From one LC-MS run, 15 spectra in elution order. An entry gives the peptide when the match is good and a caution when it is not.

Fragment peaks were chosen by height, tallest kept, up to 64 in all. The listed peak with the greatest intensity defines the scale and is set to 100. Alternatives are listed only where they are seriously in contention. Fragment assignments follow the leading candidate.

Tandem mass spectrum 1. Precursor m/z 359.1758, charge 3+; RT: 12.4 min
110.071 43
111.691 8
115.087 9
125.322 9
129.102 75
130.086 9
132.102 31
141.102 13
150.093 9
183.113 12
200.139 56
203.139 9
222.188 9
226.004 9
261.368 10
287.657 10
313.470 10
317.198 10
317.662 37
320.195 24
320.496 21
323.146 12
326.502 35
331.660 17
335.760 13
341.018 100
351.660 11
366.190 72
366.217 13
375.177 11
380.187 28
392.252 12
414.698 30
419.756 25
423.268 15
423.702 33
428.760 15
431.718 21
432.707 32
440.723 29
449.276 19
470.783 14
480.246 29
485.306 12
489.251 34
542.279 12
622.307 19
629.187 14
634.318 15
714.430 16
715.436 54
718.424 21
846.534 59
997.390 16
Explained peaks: none made
Likeliest peptide: unassigned

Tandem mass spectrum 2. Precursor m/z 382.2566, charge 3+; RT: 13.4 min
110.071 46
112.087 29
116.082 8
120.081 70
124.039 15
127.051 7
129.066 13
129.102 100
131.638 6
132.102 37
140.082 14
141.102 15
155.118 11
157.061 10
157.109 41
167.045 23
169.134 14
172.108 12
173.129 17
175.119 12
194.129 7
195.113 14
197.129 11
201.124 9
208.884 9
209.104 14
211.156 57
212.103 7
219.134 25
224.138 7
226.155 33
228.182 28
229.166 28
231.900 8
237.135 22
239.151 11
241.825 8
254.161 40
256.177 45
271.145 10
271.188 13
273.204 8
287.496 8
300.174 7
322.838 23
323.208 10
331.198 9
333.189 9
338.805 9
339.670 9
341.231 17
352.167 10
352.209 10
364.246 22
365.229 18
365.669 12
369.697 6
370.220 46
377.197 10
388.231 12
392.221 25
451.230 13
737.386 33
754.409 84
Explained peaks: none made
Likeliest peptide: unknown

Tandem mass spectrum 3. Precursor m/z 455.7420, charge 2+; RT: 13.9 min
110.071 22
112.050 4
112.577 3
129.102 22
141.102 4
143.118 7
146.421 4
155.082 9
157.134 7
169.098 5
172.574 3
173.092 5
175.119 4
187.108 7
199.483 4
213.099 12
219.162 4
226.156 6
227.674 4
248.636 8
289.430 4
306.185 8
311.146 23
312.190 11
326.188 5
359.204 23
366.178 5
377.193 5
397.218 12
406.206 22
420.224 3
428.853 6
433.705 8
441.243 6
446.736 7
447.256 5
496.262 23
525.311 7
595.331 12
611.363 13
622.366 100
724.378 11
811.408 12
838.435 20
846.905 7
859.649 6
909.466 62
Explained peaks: 175.119 is y1+ +R; 359.204 is y3+ +PS; 496.262 is y4+ +H; 248.636 is y4++; 595.331 is y5+ +V; 724.378 is y6+ +E; 811.408 is y7+ +S; 406.206 is y7++; 187.108 is b2+ +VS; 169.098 is b2-H2O+; 446.736 is precursor-H2O++; 366.178 is internal EVH; 110.071 is imm(H)
Likeliest peptide: VSEVHPSR, 0.98
Modifications: none | Bonds covered: 6 of 7 | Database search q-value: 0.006 | Protein match: Signal transducer and activator of transcription 1-alpha/beta (STAT1, P42224) | Taxon: Homo sapiens

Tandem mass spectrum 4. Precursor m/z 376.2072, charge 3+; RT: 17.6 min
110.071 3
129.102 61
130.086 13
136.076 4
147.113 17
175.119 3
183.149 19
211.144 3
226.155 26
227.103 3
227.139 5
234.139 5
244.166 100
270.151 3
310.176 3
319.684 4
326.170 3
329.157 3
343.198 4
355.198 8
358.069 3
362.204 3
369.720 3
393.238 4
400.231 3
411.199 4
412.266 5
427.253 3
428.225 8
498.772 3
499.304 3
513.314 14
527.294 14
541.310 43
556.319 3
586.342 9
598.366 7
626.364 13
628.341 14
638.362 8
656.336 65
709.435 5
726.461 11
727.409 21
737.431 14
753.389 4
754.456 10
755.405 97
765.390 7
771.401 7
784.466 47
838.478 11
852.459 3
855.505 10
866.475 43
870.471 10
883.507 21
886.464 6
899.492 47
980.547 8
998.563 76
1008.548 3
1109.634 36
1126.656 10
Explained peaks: none made
Likeliest peptide: unassigned

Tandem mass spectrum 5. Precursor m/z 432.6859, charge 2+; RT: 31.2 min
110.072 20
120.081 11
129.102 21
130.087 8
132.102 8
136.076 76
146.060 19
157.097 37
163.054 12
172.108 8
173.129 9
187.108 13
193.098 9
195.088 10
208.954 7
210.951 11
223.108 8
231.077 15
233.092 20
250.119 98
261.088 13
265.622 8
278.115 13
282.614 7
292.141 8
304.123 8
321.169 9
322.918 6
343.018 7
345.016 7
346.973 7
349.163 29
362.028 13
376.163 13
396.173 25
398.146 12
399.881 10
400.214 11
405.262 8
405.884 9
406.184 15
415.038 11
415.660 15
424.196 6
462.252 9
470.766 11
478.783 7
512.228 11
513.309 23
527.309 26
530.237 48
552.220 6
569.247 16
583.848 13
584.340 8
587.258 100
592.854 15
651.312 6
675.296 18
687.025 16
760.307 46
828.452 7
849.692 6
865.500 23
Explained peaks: 376.163 is y3+ +HGY; 530.237 is y5+ +PG; 265.622 is y5++; 587.258 is y6+ +G; 278.115 is b2+ +NY; 261.088 is b2-NH3+; 250.119 is a2+; 292.141 is internal PGH; 349.163 is internal GPGH; 110.072 is imm(H); 136.076 is imm(Y)
Likeliest peptide: NYGPGHGY, 0.60

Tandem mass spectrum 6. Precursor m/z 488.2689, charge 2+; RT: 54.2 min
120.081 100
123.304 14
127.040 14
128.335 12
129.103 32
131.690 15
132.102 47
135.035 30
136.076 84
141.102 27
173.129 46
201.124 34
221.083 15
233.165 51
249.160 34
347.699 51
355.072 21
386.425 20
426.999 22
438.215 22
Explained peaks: none made
Likeliest peptide: none found

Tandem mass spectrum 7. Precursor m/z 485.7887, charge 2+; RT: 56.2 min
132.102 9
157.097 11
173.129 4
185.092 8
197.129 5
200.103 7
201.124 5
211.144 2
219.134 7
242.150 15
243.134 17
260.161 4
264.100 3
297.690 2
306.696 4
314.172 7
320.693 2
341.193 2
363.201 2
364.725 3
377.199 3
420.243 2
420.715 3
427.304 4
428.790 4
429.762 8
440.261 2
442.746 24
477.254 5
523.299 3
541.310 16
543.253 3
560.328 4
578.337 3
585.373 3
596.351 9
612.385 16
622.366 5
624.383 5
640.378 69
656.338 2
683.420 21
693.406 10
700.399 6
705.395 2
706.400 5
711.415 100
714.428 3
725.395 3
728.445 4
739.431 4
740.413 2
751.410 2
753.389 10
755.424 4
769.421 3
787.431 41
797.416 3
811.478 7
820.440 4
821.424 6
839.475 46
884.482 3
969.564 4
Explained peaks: 132.102 is y1+ +L; 260.161 is y2+ +Q; 185.092 is b2+ +SP; 341.193 is b3+ +R; 440.261 is b4+ +V; 541.310 is b5+ +T; 640.378 is b6+ +V; 320.693 is b6++; 711.415 is b7+ +A; 839.475 is b8+ +Q; 420.243 is b8++; 242.150 is y2-H2O+; 243.134 is y2-NH3+; 314.172 is y3-NH3+; 523.299 is b5-H2O+; 622.366 is b6-H2O+; 693.406 is b7-H2O+; 157.097 is a2+; 612.385 is a6+; 683.420 is a7+; 811.478 is a8+; 173.129 is internal VT-CO; 200.103 is internal AQ; 201.124 is internal VT; 624.383 is internal PRVTVA
Likeliest peptide: SPRVTVAQL, 0.98
Modifications: none | Bonds covered: 7 of 8 | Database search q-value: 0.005

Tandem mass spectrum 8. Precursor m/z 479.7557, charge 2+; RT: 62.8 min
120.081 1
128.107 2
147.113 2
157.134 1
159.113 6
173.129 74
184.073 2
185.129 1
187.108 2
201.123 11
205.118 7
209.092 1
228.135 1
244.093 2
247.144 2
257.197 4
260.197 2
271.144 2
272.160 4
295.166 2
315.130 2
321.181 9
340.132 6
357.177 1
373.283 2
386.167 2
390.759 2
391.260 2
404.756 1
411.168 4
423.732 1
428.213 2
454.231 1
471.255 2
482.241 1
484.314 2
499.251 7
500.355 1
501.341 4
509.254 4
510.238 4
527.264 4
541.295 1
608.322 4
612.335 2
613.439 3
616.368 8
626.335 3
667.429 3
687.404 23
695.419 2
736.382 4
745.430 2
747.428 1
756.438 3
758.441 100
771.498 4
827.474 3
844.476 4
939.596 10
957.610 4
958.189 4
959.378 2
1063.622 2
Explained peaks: 205.118 is y2+ +SV; 616.368 is y6+; 827.474 is y8+ +PN; 527.264 is b5+; 626.335 is b6+ +V; 187.108 is y2-H2O+; 509.254 is b5-H2O+; 510.238 is b5-NH3+; 608.322 is b6-H2O+; 736.382 is b7-H2O+
Likeliest peptide: MPNAIVQSV, 0.90
Modifications: none | Bonds covered: 5 of 8 | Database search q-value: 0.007 | Protein match: Apoptosis-inducing factor 1, mitochondrial (AIFM1, O95831) | Taxon: Homo sapiens

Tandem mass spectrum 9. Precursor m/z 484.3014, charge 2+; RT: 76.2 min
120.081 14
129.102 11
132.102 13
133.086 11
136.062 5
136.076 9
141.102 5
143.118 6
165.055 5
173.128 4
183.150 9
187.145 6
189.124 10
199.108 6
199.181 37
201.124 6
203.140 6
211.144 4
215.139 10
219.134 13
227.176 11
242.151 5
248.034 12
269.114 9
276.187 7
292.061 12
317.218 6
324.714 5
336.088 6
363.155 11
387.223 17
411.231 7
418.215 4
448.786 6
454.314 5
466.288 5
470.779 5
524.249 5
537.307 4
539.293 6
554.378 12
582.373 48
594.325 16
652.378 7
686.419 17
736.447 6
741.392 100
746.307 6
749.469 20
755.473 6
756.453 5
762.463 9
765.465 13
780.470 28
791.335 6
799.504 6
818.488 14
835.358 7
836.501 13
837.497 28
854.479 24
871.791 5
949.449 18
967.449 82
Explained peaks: 132.102 is y1+ +L; 203.140 is y2+ +A; 411.231 is b4+; 539.293 is b6+ +GA; 652.378 is b7+ +I; 765.465 is b8+ +L; 836.501 is b9+ +A; 818.488 is b9-H2O+
Likeliest peptide: PKGQGAILAL, 0.55; alternatively KPANQLLAL, 0.30
Different peptides fit this precursor.
Likely interfering peptide: ILFGGYVAK, charge 2, m/z 484.28; its peaks: 227.176 is b2+; 317.218 is y3+; 537.307 is y5+; 594.325 is y6+; 741.392 is y7+; 854.479 is y8+

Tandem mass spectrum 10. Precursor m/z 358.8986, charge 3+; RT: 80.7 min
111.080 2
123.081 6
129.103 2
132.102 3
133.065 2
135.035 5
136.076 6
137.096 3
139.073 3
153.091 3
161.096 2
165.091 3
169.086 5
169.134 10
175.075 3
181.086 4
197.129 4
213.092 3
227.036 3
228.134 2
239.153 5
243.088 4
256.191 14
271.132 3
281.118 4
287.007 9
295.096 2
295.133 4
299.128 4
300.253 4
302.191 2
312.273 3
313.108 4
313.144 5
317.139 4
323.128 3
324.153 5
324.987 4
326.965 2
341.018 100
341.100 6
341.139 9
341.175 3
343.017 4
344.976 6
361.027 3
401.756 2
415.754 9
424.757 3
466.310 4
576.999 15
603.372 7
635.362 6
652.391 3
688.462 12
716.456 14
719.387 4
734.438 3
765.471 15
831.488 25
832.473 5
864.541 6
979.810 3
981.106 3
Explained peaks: 132.102 is y1+ +L; 765.471 is y6+; 197.129 is b2+ +VP; 466.310 is b4+ +LR; 603.372 is b5+ +H; 302.191 is b5++; 716.456 is b6+ +L; 228.134 is y2-H2O+; 169.134 is a2+; 688.462 is a6+
Likeliest peptide: VPLRHLLNL, 0.90
Modifications: none | Bonds covered: 6 of 8 | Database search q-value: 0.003 | Protein match: Ubiquitin carboxyl-terminal hydrolase 34 (USP34, Q70CQ2) | Taxon: Homo sapiens

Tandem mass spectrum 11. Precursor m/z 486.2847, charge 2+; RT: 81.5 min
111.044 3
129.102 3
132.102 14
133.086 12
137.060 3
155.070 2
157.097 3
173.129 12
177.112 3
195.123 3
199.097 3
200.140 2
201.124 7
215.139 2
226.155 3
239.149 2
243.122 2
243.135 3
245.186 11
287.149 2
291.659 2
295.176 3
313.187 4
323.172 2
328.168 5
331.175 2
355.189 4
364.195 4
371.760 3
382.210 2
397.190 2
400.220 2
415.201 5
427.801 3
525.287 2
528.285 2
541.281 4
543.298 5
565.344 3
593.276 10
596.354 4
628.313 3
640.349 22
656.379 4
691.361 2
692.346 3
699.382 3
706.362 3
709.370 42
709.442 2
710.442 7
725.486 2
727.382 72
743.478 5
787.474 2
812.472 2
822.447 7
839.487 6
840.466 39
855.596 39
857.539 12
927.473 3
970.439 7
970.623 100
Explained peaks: 132.102 is y1+ +L; 245.186 is y2+ +L; 787.474 is y7+; 313.187 is b3+ +SPK; 541.281 is b5+ +PM; 640.349 is b6+ +V; 727.382 is b7+ +S; 364.195 is b7++; 840.466 is b8+ +L; 295.176 is b3-H2O+; 709.370 is b7-H2O+; 355.189 is b7-H2O++; 157.097 is a2+; 699.382 is a7+; 812.472 is a8+; 173.129 is internal SL-CO; 201.124 is internal SL; 226.155 is internal PK; 328.168 is internal PMV; 415.201 is internal PMVS; 528.285 is internal PMVSL
Likeliest peptide: SPKPMVSLL, 0.95
Modifications: none | Bonds covered: 6 of 8 | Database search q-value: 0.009 | Protein match: Tensin-3 (TNS3, Q68CZ2) | Taxon: Homo sapiens

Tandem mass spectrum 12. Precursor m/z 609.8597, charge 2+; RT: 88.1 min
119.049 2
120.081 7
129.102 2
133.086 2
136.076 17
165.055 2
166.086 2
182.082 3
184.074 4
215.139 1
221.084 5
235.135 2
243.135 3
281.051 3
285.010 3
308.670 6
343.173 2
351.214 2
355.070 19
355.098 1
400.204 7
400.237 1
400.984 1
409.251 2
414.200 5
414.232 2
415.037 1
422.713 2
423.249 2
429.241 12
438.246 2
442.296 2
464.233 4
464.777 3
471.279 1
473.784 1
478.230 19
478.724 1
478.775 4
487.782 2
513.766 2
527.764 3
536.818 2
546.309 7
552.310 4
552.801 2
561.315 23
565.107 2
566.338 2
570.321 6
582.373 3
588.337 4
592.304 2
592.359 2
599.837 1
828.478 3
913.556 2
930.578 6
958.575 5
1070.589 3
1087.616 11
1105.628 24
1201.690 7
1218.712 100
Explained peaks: none made
Likeliest peptide: unidentified

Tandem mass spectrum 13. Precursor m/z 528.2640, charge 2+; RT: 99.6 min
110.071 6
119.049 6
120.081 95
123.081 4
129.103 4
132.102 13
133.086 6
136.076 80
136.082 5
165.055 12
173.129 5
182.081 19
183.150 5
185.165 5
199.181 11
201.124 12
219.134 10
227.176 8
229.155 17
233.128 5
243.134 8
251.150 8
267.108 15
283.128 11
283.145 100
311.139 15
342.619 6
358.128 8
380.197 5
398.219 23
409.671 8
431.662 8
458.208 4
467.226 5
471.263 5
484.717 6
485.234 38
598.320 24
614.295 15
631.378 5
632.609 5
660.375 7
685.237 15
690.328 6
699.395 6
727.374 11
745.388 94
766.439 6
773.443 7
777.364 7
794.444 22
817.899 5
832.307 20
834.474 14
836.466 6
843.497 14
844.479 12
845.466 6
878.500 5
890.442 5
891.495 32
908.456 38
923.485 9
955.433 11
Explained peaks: 132.102 is y1+ +L; 219.134 is y2+ +S; 485.234 is y4+ +HE; 598.320 is y5+ +L; 745.388 is y6+ +F; 908.456 is y7+ +Y; 311.139 is b2+ +FY; 458.208 is b3+ +F; 201.124 is y2-H2O+; 467.226 is y4-H2O+; 727.374 is y6-H2O+; 890.442 is y7-H2O+; 283.145 is a2+; 251.150 is internal LH; 267.108 is internal HE; 398.219 is internal FLH; 110.071 is imm(H); 120.081 is imm(F); 136.076 is imm(Y)
Likeliest peptide: FYFLHESL, 0.98
Modifications: none | Bonds covered: 6 of 7 | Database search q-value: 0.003 | Protein match: Inositol polyphosphate-5-phosphatase A (INPP5A, Q14642) | Taxon: Homo sapiens

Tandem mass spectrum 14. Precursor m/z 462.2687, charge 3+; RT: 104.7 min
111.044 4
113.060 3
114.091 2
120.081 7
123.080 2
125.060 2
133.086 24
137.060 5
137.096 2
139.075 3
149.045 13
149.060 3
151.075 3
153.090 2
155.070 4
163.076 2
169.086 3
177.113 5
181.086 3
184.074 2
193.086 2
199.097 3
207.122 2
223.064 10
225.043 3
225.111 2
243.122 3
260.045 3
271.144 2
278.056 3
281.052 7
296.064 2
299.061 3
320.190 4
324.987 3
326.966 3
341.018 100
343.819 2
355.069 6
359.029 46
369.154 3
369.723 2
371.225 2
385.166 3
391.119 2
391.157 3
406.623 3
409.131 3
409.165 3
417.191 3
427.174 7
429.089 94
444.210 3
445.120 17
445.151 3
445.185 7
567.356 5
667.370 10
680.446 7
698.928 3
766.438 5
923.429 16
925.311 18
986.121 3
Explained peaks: none made
Likeliest peptide: no reliable match

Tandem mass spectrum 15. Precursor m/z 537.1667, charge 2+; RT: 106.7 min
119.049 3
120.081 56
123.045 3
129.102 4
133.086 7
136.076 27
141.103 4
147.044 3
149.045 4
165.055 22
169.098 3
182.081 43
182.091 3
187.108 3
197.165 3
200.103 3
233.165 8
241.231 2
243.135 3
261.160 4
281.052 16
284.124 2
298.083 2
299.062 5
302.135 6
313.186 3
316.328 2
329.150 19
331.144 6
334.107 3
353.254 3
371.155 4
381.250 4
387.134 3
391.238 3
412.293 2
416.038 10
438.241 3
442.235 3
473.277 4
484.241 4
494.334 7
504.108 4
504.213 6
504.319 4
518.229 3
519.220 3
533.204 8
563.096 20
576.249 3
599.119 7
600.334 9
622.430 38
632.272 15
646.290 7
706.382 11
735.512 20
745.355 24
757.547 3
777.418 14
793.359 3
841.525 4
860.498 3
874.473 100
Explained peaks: none made
Likeliest peptide: unassigned

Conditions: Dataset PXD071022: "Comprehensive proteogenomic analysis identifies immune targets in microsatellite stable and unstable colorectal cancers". Species: Homo sapiens. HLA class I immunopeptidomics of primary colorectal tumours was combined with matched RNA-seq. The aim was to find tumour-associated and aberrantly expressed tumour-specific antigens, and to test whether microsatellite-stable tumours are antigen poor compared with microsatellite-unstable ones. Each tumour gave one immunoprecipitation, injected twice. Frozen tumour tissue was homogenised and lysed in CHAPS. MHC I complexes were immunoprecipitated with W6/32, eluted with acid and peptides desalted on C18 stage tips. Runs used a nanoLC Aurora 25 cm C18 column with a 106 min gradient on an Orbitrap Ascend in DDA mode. Conditions of this sample: material: primary tumor tissue (colon); clinical group: colorectal adenocarcinoma; extract: HLA class I peptides (W6/32 immunoprecipitation). The peptides were analyzed without enzymatic digestion. Analysis was carried out on Orbitrap Ascend.